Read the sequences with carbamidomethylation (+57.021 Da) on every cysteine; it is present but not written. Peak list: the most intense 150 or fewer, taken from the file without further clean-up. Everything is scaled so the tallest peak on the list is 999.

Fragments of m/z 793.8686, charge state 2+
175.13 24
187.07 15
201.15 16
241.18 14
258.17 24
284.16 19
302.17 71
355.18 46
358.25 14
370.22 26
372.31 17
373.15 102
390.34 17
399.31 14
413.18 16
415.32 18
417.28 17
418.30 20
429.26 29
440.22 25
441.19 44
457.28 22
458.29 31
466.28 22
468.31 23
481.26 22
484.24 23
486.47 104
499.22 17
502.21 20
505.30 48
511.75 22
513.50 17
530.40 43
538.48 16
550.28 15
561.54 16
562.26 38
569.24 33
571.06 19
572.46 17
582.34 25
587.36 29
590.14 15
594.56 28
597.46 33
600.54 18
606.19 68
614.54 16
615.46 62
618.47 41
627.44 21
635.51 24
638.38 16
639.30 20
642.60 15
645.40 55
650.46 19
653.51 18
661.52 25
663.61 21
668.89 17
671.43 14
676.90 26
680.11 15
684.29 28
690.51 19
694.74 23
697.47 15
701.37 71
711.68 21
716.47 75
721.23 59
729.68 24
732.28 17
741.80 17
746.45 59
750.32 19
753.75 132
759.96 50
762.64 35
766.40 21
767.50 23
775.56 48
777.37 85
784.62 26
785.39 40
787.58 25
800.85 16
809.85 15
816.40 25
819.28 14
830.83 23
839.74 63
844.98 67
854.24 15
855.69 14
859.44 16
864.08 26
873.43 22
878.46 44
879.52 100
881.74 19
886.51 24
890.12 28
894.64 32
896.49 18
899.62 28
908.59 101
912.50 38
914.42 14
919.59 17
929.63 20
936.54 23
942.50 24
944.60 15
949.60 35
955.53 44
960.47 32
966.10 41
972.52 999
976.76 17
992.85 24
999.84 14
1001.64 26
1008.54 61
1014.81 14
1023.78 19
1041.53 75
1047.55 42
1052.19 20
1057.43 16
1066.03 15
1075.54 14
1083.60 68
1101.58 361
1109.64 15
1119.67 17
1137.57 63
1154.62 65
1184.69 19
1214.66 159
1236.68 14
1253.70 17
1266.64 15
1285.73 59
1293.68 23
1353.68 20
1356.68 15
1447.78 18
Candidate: DGEALEPEQLSGGER
Probability: 0.99
Runners-up: none close
Molecular formula: C64H103N19O28 | Theoretical neutral mass: 1585.7220 Da | Observed mass: 1585.723 Da
Peak annotations: 175.13 is y1 +R, 418.30 is y4 +GGE, 505.30 is y5 +S, 618.47 is y6 +L, 746.45 is y7 +Q, 972.52 is y9 +PE, 1101.58 is y10 +E, 1214.66 is y11 +L, 1285.73 is y12 +A, 302.17 is b3 +DGE, 373.15 is b4 +A, 486.47 is b5 +L, 615.46 is b6 +E, 955.53 is y9-NH3, 1083.60 is y10-H2O, 355.18 is b4-H2O, 468.31 is b5-H2O, 458.29 is a5, 587.36 is a6

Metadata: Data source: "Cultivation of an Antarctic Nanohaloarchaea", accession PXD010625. Recorded for this sample: run type: fraction series; organism: Candidatus Nanohaloarchaeum antarcticus with Halorubrum lacusprofundi (enrichment co-culture); material: cells (whole cell protein extract); extract: SDS-PAGE gel slice, in-gel trypsin digest; fraction: gel slice 95-175 kDa. Digestion enzyme: trypsin. What were the spectra measured on? Orbitrap Fusion Lumos. MS2 resolution: low (0.5 m/z tolerance).